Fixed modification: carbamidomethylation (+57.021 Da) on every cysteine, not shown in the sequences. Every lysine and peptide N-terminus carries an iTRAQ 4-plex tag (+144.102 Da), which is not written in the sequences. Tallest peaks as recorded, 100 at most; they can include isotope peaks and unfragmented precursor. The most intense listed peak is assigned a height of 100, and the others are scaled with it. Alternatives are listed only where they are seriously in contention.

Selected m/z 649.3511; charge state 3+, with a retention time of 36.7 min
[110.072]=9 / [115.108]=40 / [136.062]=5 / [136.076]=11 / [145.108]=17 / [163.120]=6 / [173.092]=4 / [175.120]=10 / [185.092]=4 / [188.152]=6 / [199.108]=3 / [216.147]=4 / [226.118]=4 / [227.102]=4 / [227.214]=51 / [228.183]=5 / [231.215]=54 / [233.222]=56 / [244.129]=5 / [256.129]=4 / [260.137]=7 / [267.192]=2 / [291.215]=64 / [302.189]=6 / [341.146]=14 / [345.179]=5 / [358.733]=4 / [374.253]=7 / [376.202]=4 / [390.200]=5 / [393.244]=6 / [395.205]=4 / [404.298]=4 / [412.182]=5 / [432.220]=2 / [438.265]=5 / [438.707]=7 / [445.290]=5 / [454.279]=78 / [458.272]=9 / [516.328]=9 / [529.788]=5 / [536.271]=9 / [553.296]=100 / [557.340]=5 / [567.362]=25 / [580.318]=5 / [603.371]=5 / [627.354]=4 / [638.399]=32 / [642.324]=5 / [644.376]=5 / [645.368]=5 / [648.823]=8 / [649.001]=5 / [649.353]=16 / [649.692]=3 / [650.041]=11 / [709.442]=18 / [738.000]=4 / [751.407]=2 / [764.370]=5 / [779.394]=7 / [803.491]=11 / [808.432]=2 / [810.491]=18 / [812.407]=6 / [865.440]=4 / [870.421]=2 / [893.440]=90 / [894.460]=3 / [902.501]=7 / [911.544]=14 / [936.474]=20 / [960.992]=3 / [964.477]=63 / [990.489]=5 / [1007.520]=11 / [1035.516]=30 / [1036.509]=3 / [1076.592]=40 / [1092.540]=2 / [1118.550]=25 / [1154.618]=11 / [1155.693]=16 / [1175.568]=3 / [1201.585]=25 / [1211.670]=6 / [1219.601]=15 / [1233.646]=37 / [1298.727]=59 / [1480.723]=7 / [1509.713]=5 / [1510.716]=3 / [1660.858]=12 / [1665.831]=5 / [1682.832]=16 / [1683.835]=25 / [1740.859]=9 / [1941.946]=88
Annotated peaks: 291.215 y1 +K, 454.279 y2 +Y, 567.362 y3 +I, 638.399 y4 +A, 709.442 y5 +A, 810.491 y6 +T, 911.544 y7 +T, 438.265 b2 +RH, 553.296 b3 +D, 779.394 b5 +PE, 390.200 b5²⁺, 893.440 b6 +N, 964.477 b7 +A, 1035.516 b8 +A, 536.271 b3-NH3, 438.707 b6-NH3²⁺, 1118.550 b9-H2O, 1219.601 b10-H2O, 865.440 a6, 936.474 a7, 1007.520 a8, 649.353 prec³⁺, 173.092 internal-AT, 199.108 internal-PE-CO, 226.118 internal-AAT-H2O, 227.102 internal-PE, 244.129 internal-AAT, 341.146 internal-PEN, 345.179 internal-AATT, 412.182 internal-PENA, 110.072 Imm-H, 136.076 Imm-Y, 145.108 whole tag, 115.108 reporter ion, 649.692 prec³⁺ 13C
Interpretation: RHDPENAATTAAIYK - confident, 99%
Elemental formula: C79[13C]6H136N24[15N]2O26
Species: Neisseria gonorrhoeae
Observed mass: 1945.031 Da
Order not fixed by the main ion series: R1-H2, P4-E5

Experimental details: The sample derives from Neisseria gonorrhoeae. Cells grown 20 h on GC agar, lysed in urea/SDS with sonication, reduced, alkylated, acetone-precipitated, trypsin-digested, iTRAQ 4plex labelled and pooled; high-pH RP fractionation into 12 fractions; nano-LC C18 on Q Exactive. Conditions of this sample: material: cells; medium: GC agar; time: 20 h growth; extract: whole-cell lysate, tryptic peptides; itraq channels: reference strain ATCC 49226 (114) and three cephalosporin-resistant clinical isolates (115, 116, 117). Protease used: trypsin. Measured on Q Exactive.